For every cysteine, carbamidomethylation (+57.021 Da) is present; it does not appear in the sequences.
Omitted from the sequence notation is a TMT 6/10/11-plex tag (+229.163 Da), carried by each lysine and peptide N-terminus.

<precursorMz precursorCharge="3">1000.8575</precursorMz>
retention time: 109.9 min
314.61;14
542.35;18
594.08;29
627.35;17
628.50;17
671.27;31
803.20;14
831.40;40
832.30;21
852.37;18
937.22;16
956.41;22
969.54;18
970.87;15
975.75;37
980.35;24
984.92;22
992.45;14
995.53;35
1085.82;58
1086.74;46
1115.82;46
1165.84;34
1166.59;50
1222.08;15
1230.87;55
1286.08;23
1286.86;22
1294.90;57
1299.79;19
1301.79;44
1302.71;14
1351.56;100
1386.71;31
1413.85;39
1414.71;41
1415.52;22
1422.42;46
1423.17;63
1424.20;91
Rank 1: ALQECPNSGILWSEAVFLEARPQR
Probability: 90%
Also possible: none close
PTMs: only the fixed ones | Formula: C130[13C]4H211N36[15N]O39S | Calculated mass: 2999.5490 Da | Intensity explained: 31% | Bonds covered: 8 of 23 | Protein match: Pre-mRNA-processing factor 6 (Prpf6, Q91YR7) | Location: 803-826 | Residues whose order the peaks leave open: A1-Q3, P6-N7, S8-I10, L11-A15, V16-E19, A20-Q23
Peak annotations:
ion	m/z
y5	627.35
y5(2+)	314.61
y9	1115.82
y17(2+)	980.35
y19(2+)	1085.82
y20(2+)	1165.84
b3	542.35
b4	671.27
b5	831.40
b10	1299.79
b23(2+)	1413.85
y7-NH3	852.37
y10(2+) or b9(2+)	594.08
b5 iso1	832.30

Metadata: Biological source: Mus musculus. Peptides were produced with trypsin as the protease. Acquired with CID fragmentation. Expect fragment mass errors of up to 0.5 m/z.